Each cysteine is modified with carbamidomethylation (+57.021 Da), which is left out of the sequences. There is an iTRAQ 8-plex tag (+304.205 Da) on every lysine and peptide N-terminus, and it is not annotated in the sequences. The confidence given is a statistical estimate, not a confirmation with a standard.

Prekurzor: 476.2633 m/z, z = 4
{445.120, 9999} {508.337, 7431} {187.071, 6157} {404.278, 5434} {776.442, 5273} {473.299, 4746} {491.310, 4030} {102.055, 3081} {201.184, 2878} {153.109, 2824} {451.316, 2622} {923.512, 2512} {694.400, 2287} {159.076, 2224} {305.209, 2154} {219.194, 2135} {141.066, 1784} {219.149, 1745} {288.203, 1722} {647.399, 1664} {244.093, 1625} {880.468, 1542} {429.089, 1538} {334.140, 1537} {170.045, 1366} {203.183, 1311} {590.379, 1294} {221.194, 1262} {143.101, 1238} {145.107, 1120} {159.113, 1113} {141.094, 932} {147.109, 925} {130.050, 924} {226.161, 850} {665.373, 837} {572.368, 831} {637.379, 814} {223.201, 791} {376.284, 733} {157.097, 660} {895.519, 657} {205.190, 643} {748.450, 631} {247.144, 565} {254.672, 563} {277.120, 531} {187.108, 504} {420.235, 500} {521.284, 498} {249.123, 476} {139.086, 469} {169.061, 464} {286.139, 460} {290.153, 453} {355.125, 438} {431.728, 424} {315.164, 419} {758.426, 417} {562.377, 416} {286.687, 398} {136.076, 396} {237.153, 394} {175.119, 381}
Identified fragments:
mz,ion
451.316,y1
226.161,y1²⁺
508.337,y2
254.672,y2²⁺
637.379,y3
694.400,y4
880.468,y6
404.278,b1
491.310,b2
590.379,b3
647.399,b4
776.442,b5
923.512,b6
431.728,y6-H2O²⁺
473.299,b2-H2O
572.368,b3-H2O
758.426,b5-H2O
376.284,a1
748.450,a5
895.519,a6
157.097,int(VG)
159.076,int(GE-CO)
159.113,int(SV-CO)
169.061,int(GE-H2O)
187.071,int(GE)
187.108,int(SV)
219.149,int(FV-CO)
244.093,int(GEG)
247.144,int(FV)
249.123,int(EF-CO)
277.120,int(EF)
286.139,int(VGE)
334.140,int(GEF)
102.055,imm E
305.209,cleaved tag
Top candidate: VSVGEFVGEGEGK
Assignment confidence: very high, 99%
Next best: none
Formula: C70[13C]14H136N20[15N]2O27
Calculated monoisotopic mass: 1901.0356 Da
Precursor mass error: -6.0 ppm
Cleavages seen: 11 of 12
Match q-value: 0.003

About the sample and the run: The origin of the sample is Rattus rattus. Experimental condition: material: INS-1E insulinoma cells; strain: INS-1E. Proteins were proteolysed with trypsin. The peptide ions were fragmented by HCD; the mass spectrometer was LTQ Orbitrap Velos.